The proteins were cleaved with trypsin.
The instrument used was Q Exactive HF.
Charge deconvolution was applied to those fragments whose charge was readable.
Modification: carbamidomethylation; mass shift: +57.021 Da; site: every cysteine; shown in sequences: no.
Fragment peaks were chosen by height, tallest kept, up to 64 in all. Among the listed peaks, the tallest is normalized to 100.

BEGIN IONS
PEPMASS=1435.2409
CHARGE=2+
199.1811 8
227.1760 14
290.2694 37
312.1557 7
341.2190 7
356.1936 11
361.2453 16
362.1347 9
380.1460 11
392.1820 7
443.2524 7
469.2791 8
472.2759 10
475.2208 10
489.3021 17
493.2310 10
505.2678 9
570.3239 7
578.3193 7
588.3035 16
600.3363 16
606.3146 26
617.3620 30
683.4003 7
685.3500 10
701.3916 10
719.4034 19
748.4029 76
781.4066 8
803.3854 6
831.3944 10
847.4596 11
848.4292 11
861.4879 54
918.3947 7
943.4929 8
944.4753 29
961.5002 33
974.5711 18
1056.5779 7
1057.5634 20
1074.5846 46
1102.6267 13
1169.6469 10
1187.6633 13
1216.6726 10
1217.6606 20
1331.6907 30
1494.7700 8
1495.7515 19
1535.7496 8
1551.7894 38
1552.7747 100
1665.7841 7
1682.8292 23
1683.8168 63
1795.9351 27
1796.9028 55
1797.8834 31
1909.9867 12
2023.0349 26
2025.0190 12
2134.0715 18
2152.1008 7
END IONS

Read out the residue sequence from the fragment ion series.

The uncharged mass of the precursor at m/z 1435.2409 (2+) is 2868.467 Da.

The y-ion series, read from the C-terminus, with a start of 19.018 (water plus a proton):
y? 361.2453: +342.2275 = a stretch that the mass alone does not identify
y? 489.3021: +128.0568 = Q
y? 617.3620: +128.0599 = Q
y? 748.4029: +131.0409 = M
y? 861.4879: +113.0850 = L/I
y? 974.5711: +113.0832 = L/I
y? 1102.6267: +128.0556 = Q
y? 1216.6726: +114.0459 = N
y? 1331.6907: +115.0181 = D
y? 1494.7700: +163.0793 = Y
y? 1551.7894: +57.0194 = G
y? 1682.8292: +131.0398 = M
y? 2023.0349: +340.2057 = a stretch that the mass alone does not identify
From the final y ion to the whole peptide (MH+): 846.44 = a stretch that the mass alone does not identify

b series, reading in from the N-terminus, initial value a proton (1.007):
b2 227.1760: +226.1687 = tentatively L/I + L/I
b4 505.2678: +278.0918 = a gap (could be D + Y, or F + M, or M + M(+15.99), in either order)
b5 606.3146: +101.0468 = T
b6 719.4034: +113.0888 = L/I
b7 847.4596: +128.0562 = Q
b8 961.5002: +114.0406 = N
b9 1074.5846: +113.0844 = L/I
b10 1187.6633: +113.0787 = L/I

Combined: [gap 226.1687][gap 278.0918]TLQNLLMGYDNQLLMQQ[gap 342.2275]. These steps give only the mass of each gap. L is written for L/I.

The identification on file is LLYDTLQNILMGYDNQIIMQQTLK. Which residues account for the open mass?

LL weighs 226.168, for the gap of 226.1687.
YD weighs 278.090, for the gap of 278.0918.
TLK weighs 342.227, for the gap of 342.2275.
The peptide's calculated mass is 2868.477 Da.

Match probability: 0.99
Peaks accounted for:
m/z 199.1811: a2+
m/z 227.1760: b2+
m/z 341.2190: internal-NIL
m/z 356.1936: internal-LQN
m/z 361.2453: y3+
m/z 362.1347: internal-YDT-H2O
m/z 380.1460: internal-YDT
m/z 392.1820: internal-LYD
m/z 469.2791: internal-LQNI
m/z 472.2759: y4-NH3+
m/z 489.3021: y4+
m/z 493.2310: internal-LYDT
m/z 505.2678: b4+
m/z 578.3193: a5+
m/z 588.3035: b5-H2O+
m/z 600.3363: y5-NH3+
m/z 606.3146: b5+
m/z 617.3620: y5+
m/z 701.3916: b6-H2O+
m/z 719.4034: b6+
m/z 748.4029: y6+
m/z 847.4596: b7+
m/z 861.4879: y7+
m/z 943.4929: b8-H2O+
m/z 944.4753: b8-NH3+
m/z 961.5002: b8+
m/z 974.5711: y8+
m/z 1056.5779: b9-H2O+
m/z 1057.5634: b9-NH3+
m/z 1074.5846: b9+
m/z 1102.6267: y9+
m/z 1169.6469: b10-H2O+
m/z 1187.6633: b10+
m/z 1216.6726: y10+
m/z 1331.6907: y11+
m/z 1494.7700: y12+
m/z 1551.7894: y13+
m/z 1665.7841: y14-NH3+
m/z 1682.8292: y14+
m/z 2023.0349: y17+
m/z 2134.0715: y18-NH3+